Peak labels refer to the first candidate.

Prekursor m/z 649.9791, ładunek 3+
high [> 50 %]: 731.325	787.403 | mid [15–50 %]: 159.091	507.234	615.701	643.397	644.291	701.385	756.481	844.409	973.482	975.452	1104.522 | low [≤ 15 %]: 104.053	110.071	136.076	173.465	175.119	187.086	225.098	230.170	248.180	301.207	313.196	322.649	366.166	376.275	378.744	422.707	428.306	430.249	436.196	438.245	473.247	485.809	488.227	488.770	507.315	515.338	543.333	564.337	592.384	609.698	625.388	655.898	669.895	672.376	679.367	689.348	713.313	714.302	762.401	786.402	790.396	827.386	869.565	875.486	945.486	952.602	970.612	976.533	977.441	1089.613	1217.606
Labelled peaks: y1 +R 175.119; y3 +C(+57.02)T 436.196; y4 +A 507.234; y5 +H 644.291; y5++ 322.649; y6 +S 731.325; y6++ 366.166; y7 +L 844.409; y7++ 422.707; y8 +M 975.452; y8++ 488.227; b1 +(+229.16)-A 301.207; b2 +E 430.249; b3 +I 543.333; b4 +E 672.376; b5 +D 787.403; b6 +W 973.482; b7 +M 1104.522; b8 +L 1217.606; y6-H2O 713.313; y6-NH3 714.302; y7-NH3 827.386; a3 515.338; a6 945.486; internal SH 225.098; imm M 104.053; imm H 110.071; imm W 159.091; cleaved tag 230.170
Proposed peptides:
#1 (+229.16)-AEIEDWMLSHAC(+57.02)TR (confidence 99%)
Monoisotopic mass: 1946.9182 Da
Explained intensity: 67%
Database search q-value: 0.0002
From protein: Pentafunctional AROM polypeptide (CTHT_0008860, G0S061)
Taxon: Chaetomium thermophilum
Neutral mass: 1946.915 Da

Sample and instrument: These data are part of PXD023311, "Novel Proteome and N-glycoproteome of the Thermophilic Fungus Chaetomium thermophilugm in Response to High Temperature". Sampled organism(s): Thermochaetoides thermophila. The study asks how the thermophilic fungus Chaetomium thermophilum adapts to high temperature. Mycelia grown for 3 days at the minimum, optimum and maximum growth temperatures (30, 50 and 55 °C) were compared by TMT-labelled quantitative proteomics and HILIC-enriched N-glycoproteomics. Recorded for this sample: strain: CGMCC 3.17990; material: mycelium; medium: CCM medium; time: 3 days growth; temperature: 30, 50 and 55 °C mixed in one TMT set; fraction: 15. The sample was digested using trypsin. The instrument in this experiment was Q Exactive Plus; ions were fragmented by HCD.